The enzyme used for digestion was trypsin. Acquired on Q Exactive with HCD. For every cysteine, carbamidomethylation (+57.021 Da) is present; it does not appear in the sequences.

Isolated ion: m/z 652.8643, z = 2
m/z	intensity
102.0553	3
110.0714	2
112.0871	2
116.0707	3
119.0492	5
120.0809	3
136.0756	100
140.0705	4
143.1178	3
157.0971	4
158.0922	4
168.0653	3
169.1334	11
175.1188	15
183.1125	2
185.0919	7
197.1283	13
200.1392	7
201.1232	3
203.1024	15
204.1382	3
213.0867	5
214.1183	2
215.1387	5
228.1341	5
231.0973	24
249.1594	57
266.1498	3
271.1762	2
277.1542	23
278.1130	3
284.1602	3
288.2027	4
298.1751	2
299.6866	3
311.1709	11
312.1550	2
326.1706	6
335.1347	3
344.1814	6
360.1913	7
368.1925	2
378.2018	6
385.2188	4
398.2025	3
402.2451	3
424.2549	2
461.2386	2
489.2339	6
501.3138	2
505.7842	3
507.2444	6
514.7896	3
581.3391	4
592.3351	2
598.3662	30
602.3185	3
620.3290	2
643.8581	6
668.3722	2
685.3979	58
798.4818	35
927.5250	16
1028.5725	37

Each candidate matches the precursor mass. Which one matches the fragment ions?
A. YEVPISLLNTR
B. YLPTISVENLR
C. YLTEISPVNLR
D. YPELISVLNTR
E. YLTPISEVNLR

Option C: YLTEISPVNLR.

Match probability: 99%
Assigned peaks: {"136.0756": "Imm-Y", "685.3979": "y6", "249.1594": "a2", "1028.5725": "y9", "798.4818": "y7", "598.3662": "y5", "231.0973": "internal-TE", "277.1542": "b2", "927.5250": "y8", "175.1188": "y1", "203.1024": "internal-TE-28", "197.1283": "internal-PV", "311.1709": "internal-PVN", "169.1334": "internal-PV-28", "185.0919": "internal-SP", "360.1913": "b3-18", "200.1392": "internal-NL-28", "643.8581": "p-18(2+)", "344.1814": "internal-LTE", "378.2018": "b3", "507.2444": "b4", "489.2339": "b4-18", "326.1706": "internal-LTE-18", "215.1387": "internal-LT", "213.0867": "internal-TE-18", "228.1341": "internal-NL", "385.2188": "y3-17", "288.2027": "y2", "157.0971": "internal-SP-28", "158.0922": "y1-17", "581.3391": "y5-17", "402.2451": "y3", "201.1232": "internal-IS", "284.1602": "internal-SPV", "602.3185": "b5-18", "299.6866": "y5(2+)", "514.7896": "y9(2+)", "102.0553": "Imm-E", "505.7842": "y9-18(2+)", "266.1498": "internal-SPV-18", "398.2025": "internal-SPVN", "424.2549": "internal-PVNL", "592.3351": "a5", "298.1751": "internal-ISP", "668.3722": "y6-17", "183.1125": "internal-IS-18", "501.3138": "y4", "620.3290": "b5", "271.1762": "y2-17", "112.0871": "Imm-R-17", "214.1183": "internal-VN"}